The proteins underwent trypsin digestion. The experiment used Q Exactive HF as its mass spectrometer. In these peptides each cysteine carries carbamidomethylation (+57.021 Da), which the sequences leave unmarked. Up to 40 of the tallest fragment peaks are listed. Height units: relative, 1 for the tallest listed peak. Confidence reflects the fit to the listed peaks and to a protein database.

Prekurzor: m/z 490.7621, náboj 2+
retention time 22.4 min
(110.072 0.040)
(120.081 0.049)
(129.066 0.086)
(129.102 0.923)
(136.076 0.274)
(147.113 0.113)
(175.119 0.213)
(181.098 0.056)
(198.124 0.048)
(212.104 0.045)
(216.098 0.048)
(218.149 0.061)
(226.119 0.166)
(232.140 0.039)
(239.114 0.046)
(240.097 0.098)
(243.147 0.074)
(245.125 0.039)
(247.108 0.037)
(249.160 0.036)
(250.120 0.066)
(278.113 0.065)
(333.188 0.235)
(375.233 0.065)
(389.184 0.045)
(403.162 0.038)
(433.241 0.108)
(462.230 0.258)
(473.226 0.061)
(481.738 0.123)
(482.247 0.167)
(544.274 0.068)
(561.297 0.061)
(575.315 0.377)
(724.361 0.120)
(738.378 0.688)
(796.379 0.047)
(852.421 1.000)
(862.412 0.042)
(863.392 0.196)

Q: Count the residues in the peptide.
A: A total of 8 residues.

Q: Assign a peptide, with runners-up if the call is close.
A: KNYLETGR (0.99)

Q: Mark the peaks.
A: 852.421 is y7, 738.378 is y6, 575.315 is y5, 136.076 is immonium Y, 462.230 is y4, 333.188 is y3, 175.119 is y1, 482.247 is precursor-17^2+, 226.119 is b2-17, 243.147 is b2, 250.120 is int. NY-28, 278.113 is int. NY, 389.184 is b3-17, 232.140 is y2

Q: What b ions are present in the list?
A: b2.